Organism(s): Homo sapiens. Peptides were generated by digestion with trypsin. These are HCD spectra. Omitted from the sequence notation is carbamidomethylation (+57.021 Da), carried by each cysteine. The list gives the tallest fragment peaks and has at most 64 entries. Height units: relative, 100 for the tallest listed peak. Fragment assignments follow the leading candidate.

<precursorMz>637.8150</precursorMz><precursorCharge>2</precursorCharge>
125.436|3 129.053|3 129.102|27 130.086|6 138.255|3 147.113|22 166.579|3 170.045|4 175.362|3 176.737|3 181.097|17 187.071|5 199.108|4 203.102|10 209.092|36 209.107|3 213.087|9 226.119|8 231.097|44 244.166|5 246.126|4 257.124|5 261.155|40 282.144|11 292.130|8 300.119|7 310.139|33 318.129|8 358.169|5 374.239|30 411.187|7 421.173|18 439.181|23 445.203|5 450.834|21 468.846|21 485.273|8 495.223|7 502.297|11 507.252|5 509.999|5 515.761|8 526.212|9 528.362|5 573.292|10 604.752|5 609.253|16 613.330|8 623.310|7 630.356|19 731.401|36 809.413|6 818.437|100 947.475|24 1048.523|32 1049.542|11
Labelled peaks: 818.44 -> y_7; 231.10 -> internal TE; 261.16 -> y_2; 209.09 -> b_2-H2O; 731.40 -> y_6; 310.14 -> b_3-H2O; 1048.52 -> y_9; 374.24 -> y_3; 129.10 -> y_1-H2O; 947.48 -> y_8; 439.18 -> b_4-H2O; 147.11 -> y_1; 630.36 -> y_5; 502.30 -> y_4; 203.10 -> internal TE-CO; 573.29 -> y_10^2; 526.21 -> b_5-H2O; 213.09 -> internal TE-H2O; 485.27 -> y_4-NH3; 515.76 -> y_9-H2O^2; 613.33 -> y_5-NH3; 318.13 -> internal TES; 300.12 -> internal TES-H2O; 130.09 -> y_1-NH3; 445.20 -> internal STQQ; 257.12 -> internal QQ; 358.17 -> internal TQQ; 199.11 -> a_2
Possible peptides:
#1 EPTESTQQLNK (high)
Modified residues: none
Chemical formula: C52H87N15O22
Calculated monoisotopic mass: 1273.6150 Da
Precursor error: +0.3 ppm
Protein match: Angiotensinogen (AGT, P01019)
Residues whose order the peaks leave open: none